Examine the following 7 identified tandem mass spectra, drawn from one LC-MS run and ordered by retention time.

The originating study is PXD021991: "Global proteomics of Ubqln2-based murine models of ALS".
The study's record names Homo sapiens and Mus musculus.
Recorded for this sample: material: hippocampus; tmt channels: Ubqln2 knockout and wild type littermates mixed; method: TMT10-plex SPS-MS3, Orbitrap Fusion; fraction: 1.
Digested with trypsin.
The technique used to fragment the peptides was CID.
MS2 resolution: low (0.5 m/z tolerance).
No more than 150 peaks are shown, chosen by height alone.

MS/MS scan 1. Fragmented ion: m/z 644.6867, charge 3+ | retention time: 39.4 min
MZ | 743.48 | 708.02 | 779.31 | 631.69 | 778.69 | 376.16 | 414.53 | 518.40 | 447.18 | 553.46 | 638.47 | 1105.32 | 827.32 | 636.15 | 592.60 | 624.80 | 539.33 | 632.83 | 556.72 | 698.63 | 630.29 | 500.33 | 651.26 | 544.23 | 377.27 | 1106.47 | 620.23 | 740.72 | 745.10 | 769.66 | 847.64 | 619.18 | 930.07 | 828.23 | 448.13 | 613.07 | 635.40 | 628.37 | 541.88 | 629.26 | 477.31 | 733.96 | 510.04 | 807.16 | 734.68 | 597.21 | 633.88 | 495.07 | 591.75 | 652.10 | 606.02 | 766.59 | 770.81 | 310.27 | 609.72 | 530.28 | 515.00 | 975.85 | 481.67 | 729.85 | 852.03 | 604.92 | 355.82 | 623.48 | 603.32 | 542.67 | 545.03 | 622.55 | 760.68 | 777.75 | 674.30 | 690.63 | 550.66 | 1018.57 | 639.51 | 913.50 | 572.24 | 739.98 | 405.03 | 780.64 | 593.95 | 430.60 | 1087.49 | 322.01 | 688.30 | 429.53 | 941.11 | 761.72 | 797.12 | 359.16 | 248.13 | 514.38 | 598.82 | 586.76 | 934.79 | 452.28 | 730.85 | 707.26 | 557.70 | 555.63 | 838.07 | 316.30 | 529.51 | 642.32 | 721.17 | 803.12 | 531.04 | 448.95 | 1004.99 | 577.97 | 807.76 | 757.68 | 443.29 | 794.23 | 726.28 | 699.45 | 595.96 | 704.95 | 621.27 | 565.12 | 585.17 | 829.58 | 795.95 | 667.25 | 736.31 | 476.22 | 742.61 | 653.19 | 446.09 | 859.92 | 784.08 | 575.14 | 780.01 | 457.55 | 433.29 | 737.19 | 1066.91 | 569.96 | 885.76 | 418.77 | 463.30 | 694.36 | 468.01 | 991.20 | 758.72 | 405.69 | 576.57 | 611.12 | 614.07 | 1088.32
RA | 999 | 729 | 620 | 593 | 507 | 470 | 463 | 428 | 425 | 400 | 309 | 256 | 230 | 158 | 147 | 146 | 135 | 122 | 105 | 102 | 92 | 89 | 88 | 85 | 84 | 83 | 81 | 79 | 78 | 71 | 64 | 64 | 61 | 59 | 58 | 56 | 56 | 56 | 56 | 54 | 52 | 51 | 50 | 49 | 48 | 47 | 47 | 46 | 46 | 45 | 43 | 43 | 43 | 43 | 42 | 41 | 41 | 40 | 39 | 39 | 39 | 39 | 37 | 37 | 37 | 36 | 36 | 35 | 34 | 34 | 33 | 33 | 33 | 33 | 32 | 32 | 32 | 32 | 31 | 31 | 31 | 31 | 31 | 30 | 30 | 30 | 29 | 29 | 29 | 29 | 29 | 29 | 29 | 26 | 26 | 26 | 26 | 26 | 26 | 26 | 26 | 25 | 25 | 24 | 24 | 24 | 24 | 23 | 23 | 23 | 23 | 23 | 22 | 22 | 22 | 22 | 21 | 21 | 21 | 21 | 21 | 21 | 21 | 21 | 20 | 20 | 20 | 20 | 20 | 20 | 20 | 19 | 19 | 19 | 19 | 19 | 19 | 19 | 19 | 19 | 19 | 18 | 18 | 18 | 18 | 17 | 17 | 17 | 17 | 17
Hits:
- (+229.16)-GATADDSGGGSPVLAAK(+229.16) (confidence 0.99)
Chemical formula: C76[13C]8H140N20[15N]2O29 | Intensity explained: 52%
Matched peaks: 743.48 = b15(2+) | 708.02 = b14(2+) | 779.31 = b16(2+) | 376.16 = y1 | 414.53 = y6(2+) | 518.40 = y3 | 447.18 = y2 | 553.46 = b11(2+) | 638.47 = p-18(3+) | 1105.32 = b11 | 827.32 = y6 | 592.60 = b12-18(2+) | 698.63 = b14-18(2+) | 500.33 = y3-18 | 651.26 = b13(2+) | 544.23 = b11-18(2+) | 377.27 = y1 isotope | 1106.47 = b11 isotope | 828.23 = y6 isotope | 448.13 = y2 isotope | 530.28 = b4

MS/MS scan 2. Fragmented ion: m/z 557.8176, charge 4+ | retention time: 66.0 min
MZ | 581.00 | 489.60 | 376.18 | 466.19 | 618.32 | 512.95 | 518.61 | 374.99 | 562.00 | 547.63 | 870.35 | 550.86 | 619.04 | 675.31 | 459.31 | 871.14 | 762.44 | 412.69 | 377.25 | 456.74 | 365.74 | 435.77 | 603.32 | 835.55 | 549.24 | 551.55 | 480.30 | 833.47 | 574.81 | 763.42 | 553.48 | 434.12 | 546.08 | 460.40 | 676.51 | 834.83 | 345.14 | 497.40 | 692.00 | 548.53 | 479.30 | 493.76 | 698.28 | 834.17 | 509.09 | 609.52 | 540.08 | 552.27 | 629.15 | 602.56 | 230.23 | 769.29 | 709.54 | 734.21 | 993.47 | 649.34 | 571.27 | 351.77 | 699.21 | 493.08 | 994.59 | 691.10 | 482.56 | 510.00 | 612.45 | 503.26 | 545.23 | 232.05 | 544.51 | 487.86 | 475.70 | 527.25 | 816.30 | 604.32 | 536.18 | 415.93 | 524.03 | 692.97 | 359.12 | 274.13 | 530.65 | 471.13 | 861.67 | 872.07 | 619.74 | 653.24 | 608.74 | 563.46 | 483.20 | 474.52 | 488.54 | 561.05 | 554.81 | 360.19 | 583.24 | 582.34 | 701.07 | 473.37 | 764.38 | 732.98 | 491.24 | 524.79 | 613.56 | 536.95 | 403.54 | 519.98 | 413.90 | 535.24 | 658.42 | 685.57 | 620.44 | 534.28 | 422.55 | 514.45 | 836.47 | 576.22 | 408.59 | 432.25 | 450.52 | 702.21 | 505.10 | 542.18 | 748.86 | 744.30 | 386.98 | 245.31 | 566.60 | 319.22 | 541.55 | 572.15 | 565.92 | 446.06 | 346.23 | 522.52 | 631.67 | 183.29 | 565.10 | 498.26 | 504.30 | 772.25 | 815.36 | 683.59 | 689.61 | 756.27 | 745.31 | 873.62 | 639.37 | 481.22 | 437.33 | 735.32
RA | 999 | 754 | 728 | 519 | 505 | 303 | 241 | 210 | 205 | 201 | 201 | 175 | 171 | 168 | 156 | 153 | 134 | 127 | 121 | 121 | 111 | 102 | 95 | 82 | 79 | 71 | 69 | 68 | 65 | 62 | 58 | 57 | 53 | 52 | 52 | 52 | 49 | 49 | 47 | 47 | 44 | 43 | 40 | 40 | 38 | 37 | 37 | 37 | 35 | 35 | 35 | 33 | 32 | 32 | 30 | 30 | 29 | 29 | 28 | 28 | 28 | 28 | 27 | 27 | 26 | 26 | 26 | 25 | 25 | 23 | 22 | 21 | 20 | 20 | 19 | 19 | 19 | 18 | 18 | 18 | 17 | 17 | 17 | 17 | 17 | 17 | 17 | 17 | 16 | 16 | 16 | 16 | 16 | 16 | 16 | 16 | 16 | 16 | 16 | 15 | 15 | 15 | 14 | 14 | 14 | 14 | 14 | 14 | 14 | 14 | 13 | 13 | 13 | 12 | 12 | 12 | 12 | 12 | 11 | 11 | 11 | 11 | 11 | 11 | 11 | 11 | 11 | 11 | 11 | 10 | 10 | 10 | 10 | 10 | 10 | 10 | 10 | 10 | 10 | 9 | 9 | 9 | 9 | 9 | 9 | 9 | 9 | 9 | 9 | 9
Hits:
- (+229.16)-DK(+229.16)PWHIC(+57.02)ASDAIK(+229.16) (confidence 0.99)
Chemical formula: C92[13C]12H165N22[15N]3O26S | Intensity explained: 52%
Matched peaks: 581.00 = b11(3+) | 489.60 = y2 or b8(3+) | 376.18 = y1 | 466.19 = b7(3+) | 618.32 = b6(2+) | 518.61 = b9(3+) | 562.00 = b5(2+) | 870.35 = b11(2+) | 675.31 = y4 | 762.44 = y5 | 412.69 = b6(3+) | 377.25 = y1 isotope | 833.47 = y6 | 763.42 = y5 isotope | 676.51 = y4 isotope | 345.14 = b1 | 497.40 = y7(2+) | 993.47 = y7

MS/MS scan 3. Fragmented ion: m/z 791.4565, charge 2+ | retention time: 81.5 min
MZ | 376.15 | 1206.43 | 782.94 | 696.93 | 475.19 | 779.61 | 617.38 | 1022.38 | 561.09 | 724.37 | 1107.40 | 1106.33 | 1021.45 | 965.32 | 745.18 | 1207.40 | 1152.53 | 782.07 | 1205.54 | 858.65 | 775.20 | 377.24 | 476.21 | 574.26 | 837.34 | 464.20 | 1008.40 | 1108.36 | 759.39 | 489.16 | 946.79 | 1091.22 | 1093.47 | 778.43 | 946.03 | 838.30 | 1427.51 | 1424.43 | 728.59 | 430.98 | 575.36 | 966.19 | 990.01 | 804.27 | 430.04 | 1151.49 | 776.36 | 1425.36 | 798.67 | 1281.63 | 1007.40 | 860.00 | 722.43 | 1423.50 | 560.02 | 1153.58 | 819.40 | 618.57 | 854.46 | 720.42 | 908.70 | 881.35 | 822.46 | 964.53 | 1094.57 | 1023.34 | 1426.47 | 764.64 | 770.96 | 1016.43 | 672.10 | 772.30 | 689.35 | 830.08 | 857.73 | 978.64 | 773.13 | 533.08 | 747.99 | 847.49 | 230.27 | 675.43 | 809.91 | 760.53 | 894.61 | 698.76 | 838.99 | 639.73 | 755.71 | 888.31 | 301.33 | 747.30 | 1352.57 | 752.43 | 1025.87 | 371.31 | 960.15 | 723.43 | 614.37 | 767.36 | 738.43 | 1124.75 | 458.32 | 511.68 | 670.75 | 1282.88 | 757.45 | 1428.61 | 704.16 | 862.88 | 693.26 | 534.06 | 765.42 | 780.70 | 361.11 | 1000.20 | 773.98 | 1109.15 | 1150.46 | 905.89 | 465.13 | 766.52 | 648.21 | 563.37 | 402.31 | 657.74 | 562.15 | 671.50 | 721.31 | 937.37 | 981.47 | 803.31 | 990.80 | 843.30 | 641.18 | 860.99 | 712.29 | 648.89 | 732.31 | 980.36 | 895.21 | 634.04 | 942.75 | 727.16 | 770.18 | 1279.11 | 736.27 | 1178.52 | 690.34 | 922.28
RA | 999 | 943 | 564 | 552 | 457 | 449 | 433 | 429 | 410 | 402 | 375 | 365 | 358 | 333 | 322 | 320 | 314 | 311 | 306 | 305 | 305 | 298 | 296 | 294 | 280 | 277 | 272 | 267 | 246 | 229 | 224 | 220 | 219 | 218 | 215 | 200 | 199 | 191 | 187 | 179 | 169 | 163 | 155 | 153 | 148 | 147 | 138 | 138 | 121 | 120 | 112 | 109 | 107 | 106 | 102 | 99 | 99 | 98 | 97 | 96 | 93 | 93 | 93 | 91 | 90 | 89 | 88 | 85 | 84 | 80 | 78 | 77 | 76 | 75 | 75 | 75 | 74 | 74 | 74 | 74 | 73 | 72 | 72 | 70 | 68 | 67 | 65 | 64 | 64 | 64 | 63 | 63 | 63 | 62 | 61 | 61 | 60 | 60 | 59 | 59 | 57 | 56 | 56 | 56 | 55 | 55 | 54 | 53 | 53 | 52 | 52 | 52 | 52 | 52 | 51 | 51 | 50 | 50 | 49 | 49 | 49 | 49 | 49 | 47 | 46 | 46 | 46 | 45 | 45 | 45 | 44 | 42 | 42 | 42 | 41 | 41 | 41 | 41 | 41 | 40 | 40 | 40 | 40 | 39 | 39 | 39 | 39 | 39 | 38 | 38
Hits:
- (+229.16)-AEMYLQGALK(+229.16) (confidence 0.99)
Chemical formula: C66[13C]8H122N14[15N]2O19S | Intensity explained: 37%
Matched peaks: 376.15 = y1 | 1206.43 = b9 | 617.38 = y4 | 1022.38 = b7 | 561.09 = b3 | 724.37 = b4 | 1021.45 = y7 | 965.32 = b6 | 745.18 = y5 | 1207.40 = b9 isotope | 1152.53 = y8 | 782.07 = p-18(2+) | 858.65 = y6 | 377.24 = y1 isotope | 837.34 = b5 | 489.16 = y2 | 1093.47 = b8 | 966.19 = b6 isotope | 430.04 = b2 | 1281.63 = y9 | 560.02 = y3 | 1153.58 = y8 isotope | 819.40 = b5-18 | 618.57 = y4 isotope | 1094.57 = b8 isotope | 1023.34 = b7 isotope | 533.08 = a3 | 562.15 = b3 isotope

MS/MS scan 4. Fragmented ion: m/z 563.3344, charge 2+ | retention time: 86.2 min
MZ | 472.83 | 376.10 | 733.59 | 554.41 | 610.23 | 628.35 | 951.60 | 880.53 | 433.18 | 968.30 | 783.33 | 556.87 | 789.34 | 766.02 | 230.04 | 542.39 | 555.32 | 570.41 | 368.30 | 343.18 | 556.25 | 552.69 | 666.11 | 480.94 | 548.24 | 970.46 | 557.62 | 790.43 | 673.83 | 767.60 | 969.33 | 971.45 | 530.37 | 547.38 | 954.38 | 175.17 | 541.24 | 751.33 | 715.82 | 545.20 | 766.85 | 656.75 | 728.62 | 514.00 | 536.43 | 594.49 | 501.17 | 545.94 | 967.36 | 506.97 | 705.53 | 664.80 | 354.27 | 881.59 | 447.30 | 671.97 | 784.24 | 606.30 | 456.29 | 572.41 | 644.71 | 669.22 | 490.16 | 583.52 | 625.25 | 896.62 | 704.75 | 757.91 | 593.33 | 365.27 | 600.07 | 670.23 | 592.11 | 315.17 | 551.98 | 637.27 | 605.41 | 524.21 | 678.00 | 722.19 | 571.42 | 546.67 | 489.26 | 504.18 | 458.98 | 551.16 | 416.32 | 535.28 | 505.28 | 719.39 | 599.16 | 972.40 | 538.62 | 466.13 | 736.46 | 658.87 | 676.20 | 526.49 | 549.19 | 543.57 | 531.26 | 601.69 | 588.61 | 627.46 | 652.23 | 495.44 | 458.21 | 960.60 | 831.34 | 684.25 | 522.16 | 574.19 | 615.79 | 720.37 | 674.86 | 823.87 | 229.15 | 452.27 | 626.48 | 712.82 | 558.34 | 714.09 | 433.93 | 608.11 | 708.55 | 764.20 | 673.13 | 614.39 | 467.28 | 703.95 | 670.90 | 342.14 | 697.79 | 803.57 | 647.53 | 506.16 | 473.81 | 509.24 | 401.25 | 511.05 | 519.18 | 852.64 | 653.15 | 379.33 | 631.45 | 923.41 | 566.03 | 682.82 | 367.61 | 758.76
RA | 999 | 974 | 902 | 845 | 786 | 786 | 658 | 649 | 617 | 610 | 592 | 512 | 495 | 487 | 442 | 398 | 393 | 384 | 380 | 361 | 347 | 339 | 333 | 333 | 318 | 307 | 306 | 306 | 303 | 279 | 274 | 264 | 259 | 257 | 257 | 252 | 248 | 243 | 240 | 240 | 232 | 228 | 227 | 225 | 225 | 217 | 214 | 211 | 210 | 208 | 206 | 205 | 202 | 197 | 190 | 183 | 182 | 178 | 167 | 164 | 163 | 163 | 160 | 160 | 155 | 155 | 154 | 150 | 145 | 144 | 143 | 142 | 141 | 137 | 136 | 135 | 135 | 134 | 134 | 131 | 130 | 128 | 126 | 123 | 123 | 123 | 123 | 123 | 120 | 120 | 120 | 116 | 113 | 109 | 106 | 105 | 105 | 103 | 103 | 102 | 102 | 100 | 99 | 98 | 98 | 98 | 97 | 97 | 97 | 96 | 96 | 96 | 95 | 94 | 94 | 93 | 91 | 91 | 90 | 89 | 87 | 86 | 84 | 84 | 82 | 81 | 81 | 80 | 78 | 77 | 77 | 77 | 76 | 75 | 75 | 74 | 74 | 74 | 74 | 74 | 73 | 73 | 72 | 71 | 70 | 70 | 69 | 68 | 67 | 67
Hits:
- (+229.16)-LLNYFAR (confidence 0.95)
Chemical formula: C51[13C]4H85N12[15N]O12 | Intensity explained: 18%
Matched peaks: 733.59 = b4 | 554.41 = p-18(2+) | 951.60 = b6 | 880.53 = b5 | 783.33 = y6 | 542.39 = a3 | 570.41 = b3 | 343.18 = b1 | 175.17 = y1 | 881.59 = b5 isotope | 784.24 = y6 isotope | 456.29 = b2 | 571.42 = b3 isotope

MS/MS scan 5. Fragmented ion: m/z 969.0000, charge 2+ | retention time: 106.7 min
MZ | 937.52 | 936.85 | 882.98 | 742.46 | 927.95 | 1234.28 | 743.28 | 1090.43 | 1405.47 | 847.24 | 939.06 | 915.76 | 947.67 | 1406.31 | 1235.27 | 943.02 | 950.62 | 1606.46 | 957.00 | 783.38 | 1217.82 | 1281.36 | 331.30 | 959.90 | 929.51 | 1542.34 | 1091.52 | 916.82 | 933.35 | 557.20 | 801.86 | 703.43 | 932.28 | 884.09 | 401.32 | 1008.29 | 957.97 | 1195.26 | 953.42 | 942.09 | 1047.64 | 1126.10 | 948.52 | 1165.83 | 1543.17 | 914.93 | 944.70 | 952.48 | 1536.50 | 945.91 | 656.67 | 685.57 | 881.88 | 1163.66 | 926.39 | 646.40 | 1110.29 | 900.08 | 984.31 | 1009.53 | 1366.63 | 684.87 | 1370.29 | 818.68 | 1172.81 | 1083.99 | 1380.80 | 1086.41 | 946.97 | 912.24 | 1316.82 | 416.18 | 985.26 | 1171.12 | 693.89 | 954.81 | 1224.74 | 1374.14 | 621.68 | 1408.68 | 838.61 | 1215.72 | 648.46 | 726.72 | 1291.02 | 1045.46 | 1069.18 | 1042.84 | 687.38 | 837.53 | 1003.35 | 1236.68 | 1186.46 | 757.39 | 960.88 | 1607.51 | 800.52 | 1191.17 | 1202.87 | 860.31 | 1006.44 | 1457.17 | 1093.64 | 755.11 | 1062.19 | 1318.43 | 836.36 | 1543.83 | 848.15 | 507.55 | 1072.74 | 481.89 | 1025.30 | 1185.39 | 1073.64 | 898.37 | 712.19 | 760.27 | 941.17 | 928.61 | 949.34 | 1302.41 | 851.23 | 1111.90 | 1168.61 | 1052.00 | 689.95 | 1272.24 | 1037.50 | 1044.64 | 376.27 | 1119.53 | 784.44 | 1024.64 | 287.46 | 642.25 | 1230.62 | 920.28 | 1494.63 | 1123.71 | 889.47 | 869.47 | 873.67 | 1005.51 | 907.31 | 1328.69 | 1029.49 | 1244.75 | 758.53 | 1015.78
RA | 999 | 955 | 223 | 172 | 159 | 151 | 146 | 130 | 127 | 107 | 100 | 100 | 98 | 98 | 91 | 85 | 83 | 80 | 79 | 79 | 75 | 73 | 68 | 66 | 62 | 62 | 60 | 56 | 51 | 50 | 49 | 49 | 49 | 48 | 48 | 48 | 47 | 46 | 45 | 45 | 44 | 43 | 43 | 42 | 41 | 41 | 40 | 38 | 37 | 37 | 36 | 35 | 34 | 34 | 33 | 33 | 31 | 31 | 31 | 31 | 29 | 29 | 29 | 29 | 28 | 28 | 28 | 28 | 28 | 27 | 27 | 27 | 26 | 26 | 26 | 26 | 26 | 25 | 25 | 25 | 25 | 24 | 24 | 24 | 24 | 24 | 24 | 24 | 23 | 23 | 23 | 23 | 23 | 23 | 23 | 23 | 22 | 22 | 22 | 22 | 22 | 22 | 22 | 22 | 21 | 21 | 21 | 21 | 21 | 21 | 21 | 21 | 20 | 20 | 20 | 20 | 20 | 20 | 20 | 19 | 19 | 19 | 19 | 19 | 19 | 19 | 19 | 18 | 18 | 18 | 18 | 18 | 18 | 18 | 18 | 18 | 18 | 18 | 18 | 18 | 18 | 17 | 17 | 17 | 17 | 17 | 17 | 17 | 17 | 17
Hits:
- (+229.16)-TPEVSTMDAM(+15.99)LDLIR (confidence 0.90)
Chemical formula: C79[13C]4H142N19[15N]O28S2 | Intensity explained: 7%
Matched peaks: 1090.43 = b8 | 847.24 = y7 | 1606.46 = y14 | 1091.52 = b8 isotope | 557.20 = b3 | 401.32 = y3 | 1536.50 = b12 | 1607.51 = y14 isotope | 848.15 = y7 isotope

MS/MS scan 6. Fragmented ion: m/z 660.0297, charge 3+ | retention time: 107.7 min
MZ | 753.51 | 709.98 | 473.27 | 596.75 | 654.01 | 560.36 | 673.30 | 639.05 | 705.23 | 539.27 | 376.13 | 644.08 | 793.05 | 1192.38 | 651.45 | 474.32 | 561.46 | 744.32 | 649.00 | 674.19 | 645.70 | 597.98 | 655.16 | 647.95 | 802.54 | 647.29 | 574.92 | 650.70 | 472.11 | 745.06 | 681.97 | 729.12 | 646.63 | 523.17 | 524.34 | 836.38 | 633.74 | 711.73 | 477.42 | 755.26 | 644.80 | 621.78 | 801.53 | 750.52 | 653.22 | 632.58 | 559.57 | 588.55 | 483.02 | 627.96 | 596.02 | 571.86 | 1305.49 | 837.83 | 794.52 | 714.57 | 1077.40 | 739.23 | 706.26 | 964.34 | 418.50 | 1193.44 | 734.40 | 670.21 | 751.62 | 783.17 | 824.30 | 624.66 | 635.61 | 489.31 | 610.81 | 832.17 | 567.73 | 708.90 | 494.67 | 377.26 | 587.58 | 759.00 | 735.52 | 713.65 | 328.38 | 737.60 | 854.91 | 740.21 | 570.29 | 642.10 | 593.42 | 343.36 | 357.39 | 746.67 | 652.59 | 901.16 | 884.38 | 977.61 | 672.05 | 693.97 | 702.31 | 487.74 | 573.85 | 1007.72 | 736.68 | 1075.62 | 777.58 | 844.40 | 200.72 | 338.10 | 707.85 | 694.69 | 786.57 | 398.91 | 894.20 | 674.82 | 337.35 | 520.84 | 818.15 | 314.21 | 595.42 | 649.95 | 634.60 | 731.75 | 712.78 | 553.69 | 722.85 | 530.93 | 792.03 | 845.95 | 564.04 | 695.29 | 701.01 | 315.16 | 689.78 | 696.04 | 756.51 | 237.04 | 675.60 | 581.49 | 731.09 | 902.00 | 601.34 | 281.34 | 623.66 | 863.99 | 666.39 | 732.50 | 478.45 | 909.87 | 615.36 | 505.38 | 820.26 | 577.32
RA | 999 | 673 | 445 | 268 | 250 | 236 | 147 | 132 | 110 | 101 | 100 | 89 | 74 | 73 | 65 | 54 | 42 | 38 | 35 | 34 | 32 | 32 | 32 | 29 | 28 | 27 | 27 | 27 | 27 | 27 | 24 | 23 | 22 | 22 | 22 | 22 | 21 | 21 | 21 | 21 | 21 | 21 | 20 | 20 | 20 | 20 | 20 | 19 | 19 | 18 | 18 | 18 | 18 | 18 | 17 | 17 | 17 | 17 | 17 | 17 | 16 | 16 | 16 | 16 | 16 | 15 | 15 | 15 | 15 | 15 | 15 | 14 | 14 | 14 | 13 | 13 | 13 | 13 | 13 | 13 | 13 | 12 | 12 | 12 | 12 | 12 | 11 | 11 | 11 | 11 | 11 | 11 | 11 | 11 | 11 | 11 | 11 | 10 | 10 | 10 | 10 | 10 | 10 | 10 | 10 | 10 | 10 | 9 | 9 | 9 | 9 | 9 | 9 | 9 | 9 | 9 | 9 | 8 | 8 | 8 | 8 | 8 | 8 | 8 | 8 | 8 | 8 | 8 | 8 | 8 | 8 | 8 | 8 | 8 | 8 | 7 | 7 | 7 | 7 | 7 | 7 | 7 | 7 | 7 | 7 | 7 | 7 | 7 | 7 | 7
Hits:
- (+229.16)-M(+15.99)LGC(+57.02)EAGLDILSPK(+229.16) (confidence 0.99)
Chemical formula: C80[13C]8H150N18[15N]2O26S2 | Intensity explained: 64%
Matched peaks: 753.51 = b12(2+) | 709.98 = b11(2+) | 473.27 = y2 | 596.75 = b9(2+) | 654.01 = p-18(3+) | 560.36 = y3 | 673.30 = y4 | 539.27 = b8(2+) | 376.13 = y1 | 644.08 = b10-18(2+) | 1192.38 = b9 | 474.32 = y2 isotope | 561.46 = y3 isotope | 744.32 = b12-18(2+) | 674.19 = y4 isotope | 472.11 = b2-18 | 836.38 = b5 | 801.53 = y13(2+) | 653.22 = b10(2+) | 1193.44 = b9 isotope | 377.26 = y1 isotope

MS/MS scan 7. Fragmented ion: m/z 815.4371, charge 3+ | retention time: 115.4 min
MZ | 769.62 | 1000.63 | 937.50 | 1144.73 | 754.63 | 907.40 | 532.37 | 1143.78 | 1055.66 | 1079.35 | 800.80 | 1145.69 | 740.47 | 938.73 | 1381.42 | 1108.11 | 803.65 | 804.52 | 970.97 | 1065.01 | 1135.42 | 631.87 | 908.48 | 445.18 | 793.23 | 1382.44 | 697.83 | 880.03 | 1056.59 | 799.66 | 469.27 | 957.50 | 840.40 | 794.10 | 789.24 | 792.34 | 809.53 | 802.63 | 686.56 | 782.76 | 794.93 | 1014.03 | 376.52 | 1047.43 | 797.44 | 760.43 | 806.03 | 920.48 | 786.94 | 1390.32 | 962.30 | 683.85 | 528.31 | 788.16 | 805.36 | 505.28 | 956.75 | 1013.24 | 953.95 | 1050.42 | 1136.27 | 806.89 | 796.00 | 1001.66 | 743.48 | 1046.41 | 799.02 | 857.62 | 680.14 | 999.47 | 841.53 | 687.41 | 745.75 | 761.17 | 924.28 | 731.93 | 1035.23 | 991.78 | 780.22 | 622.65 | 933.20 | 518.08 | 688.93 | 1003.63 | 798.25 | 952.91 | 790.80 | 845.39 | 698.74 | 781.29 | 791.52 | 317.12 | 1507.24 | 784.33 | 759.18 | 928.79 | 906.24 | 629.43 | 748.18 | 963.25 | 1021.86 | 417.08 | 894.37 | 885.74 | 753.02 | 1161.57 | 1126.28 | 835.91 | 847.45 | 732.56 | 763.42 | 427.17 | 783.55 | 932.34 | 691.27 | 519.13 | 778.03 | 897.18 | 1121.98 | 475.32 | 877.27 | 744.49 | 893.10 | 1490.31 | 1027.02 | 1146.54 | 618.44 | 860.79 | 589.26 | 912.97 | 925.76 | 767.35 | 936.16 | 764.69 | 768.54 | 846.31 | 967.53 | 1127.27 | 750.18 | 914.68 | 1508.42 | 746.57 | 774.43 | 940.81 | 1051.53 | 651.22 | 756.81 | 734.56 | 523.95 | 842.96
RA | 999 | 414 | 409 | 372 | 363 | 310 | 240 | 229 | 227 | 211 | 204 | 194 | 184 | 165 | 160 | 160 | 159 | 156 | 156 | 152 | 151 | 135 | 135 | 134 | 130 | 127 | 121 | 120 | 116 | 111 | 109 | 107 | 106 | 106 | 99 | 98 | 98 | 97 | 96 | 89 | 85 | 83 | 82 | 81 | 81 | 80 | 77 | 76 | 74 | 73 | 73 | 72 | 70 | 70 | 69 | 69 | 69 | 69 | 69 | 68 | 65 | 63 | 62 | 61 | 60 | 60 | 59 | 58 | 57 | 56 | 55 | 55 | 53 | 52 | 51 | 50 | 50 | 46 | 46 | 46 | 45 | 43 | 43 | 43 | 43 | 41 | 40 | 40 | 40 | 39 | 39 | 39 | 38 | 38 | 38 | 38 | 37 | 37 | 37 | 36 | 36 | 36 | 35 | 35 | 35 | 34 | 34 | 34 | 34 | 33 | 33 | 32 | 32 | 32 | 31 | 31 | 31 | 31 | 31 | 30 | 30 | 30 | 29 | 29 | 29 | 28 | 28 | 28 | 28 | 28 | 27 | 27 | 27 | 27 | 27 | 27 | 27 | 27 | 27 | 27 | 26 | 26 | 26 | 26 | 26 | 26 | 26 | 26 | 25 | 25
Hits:
- (+229.16)-SQPSYDRPSFLPPGPGLMLR (confidence 0.99)
Chemical formula: C108[13C]4H175N28[15N]O30S | Intensity explained: 38%
Matched peaks: 769.62 = y14(2+) | 1000.63 = y18(2+) | 937.50 = y9 | 754.63 = b11(2+) | 907.40 = b6 | 532.37 = y4 | 1055.66 = y19-18(2+) | 1079.35 = b18(2+) | 1065.01 = y19(2+) | 1135.42 = b19(2+) | 445.18 = b2 | 697.83 = b10(2+) | 880.03 = b14(2+) | 469.27 = y9(2+) | 840.40 = y8 | 792.34 = b5 | 809.53 = p-18(3+) | 686.56 = y6 | 1014.03 = b17(2+) | 760.43 = y14-18(2+) | 743.48 = y7 | 841.53 = y8 isotope | 687.41 = y6 isotope | 317.12 = b1 | 744.49 = y7 isotope | 589.26 = y5